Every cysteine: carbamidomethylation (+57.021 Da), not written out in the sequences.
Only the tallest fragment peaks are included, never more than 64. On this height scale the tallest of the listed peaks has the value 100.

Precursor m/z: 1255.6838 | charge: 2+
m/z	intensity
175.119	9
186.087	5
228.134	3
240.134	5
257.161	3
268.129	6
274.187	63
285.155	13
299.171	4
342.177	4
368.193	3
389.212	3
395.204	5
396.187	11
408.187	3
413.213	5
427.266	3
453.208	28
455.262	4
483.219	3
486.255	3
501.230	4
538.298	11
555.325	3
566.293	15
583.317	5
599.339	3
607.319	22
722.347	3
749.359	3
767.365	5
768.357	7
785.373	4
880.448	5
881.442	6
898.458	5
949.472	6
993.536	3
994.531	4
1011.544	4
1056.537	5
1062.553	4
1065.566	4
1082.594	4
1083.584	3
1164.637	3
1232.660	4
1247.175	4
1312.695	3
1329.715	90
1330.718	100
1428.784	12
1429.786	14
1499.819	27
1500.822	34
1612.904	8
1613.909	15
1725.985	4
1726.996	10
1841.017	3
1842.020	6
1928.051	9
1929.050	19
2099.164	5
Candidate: QGVQGISDLIAVPGLINLDFADVR, probability 99%
Modified residues: none | Elemental formula: C112H184N30O35 | Matched intensity: 87% | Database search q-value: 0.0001 | Precursor neutral mass: 2509.353 Da
Fragment assignments: 175.119 y1, 186.087 b2, 228.134 internal-VQ, 257.161 a3, 268.129 b3-17, 274.187 y2, 285.155 b3, 299.171 internal-QGI, 342.177 internal-GVQG, 389.212 y3, 395.204 b4-18, 396.187 b4-17, 413.213 b4, 453.208 b5-17, 555.325 a6, 566.293 b6-17, 583.317 b6, 607.319 y5, 722.347 y6, 767.365 b8-18, 768.357 b8-17, 785.373 b8, 880.448 b9-18, 881.442 b9-17, 898.458 b9, 949.472 y8, 993.536 b10-18, 1011.544 b10, 1062.553 y9, 1232.660 y11, 1247.175 parent-17^2, 1312.695 y12-17, 1329.715 y12, 1330.718 y12+i, 1428.784 y13, 1429.786 y13+i, 1499.819 y14, 1500.822 y14+i, 1612.904 y15, 1613.909 y15+i, 1725.985 y16, 1841.017 y17, 1928.051 y18, 1929.050 y18+i

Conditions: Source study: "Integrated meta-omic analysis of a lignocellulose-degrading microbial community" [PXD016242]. The peptides come from proteins digested with trypsin. Note that the data were acquired on Q Exactive with HCD fragmentation.